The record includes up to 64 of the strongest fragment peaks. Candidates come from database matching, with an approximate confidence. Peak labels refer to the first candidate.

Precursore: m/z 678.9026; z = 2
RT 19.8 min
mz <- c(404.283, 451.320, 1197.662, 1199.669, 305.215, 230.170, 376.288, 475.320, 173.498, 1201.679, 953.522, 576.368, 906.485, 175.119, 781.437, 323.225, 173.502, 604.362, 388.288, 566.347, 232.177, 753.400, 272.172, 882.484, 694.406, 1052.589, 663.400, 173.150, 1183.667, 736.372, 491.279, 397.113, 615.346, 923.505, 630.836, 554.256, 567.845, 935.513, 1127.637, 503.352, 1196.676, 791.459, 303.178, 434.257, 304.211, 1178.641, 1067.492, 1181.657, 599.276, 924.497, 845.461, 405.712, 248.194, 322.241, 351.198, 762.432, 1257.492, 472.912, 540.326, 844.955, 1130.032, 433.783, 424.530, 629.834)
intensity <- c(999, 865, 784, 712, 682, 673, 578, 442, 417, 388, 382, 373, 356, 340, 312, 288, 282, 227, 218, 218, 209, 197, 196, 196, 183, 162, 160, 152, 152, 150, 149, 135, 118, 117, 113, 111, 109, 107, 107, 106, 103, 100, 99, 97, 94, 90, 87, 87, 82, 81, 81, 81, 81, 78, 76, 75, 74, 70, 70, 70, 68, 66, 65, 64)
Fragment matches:
y1 +K[TMTpro] 451.320
y2 +D 566.347
y3 +Q 694.406
y4 +S 781.437
y5 +T 882.484
y6 +A 953.522
b1 +[TMTpro]-V 404.283
b2 +A 475.320
b3 +T 576.368
b4 +S 663.400
b5 +Q 791.459
b6 +D 906.485
y6-H2O 935.513
a1 376.288
intact tag 305.215
ID: [TMTpro]-VATSQDK[TMTpro]
Reliability: confident
Modifications: a TMTpro tag on the N-terminus and a TMTpro tag on K7 | Theoretical neutral mass: 1355.7906 Da | Precursor mass error: +0.1 ppm | Matched intensity: 41% | Bond coverage: 6 of 6 | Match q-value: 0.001 | Species: Rattus norvegicus | Residues whose order the peaks leave open: none

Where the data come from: Species: Rattus norvegicus. Conditions of this sample: material: whole brain. Digestion: trypsin. Measured on Orbitrap Fusion (HCD).